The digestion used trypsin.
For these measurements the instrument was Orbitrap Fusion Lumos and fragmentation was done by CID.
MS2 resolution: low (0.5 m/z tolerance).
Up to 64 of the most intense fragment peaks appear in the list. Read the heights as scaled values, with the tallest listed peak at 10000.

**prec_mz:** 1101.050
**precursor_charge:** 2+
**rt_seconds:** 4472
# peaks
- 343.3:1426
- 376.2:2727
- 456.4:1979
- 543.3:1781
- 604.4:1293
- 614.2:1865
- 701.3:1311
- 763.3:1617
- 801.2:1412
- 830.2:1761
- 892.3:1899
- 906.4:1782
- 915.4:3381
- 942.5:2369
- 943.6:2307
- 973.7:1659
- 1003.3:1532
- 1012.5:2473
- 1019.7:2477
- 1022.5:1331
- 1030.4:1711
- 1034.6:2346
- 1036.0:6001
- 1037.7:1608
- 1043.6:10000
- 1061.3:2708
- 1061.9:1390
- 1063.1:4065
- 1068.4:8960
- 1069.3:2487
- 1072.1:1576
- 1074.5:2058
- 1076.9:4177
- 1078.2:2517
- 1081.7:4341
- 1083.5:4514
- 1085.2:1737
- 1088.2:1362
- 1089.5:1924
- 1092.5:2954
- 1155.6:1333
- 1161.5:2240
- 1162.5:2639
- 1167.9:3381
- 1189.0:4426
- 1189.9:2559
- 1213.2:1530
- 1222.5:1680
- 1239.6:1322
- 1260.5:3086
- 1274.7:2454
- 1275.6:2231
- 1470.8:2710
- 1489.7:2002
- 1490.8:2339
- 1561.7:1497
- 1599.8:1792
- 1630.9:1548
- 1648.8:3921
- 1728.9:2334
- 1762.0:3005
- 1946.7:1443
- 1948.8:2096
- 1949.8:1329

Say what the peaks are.
376.2 = y1 +K(tmt), 763.3 = y4 +EEE, 892.3 = y5 +E, 343.3 = b1 +(tmt)-L, 456.4 = b2 +L, 543.3 = b3 +S, 614.2 = b4 +A, 701.3 = b5 +S, 942.5 = b7 +QL, 1074.5 = y7-H2O, 1161.5 = y8-H3PO4, 1274.7 = y9-H3PO4, 1489.7 = y11-H3PO4, 1162.5 = b9-H2O, 1275.6 = y9-H3PO4 iso1

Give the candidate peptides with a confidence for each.
(tmt)-LLSASQLS(ph)AEEEEEK(tmt) (probable)

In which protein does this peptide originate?
Homeobox protein Hox-B6 (HOXB6, P17509), residues 207 to 221.

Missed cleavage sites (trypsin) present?
Missed cleavages: none.

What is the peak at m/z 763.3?
Peak m/z 763.3 -> y4: the last 4 residues (EEEK), charge 1+.

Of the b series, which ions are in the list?
b1, b2, b3, b4, b5 and b7.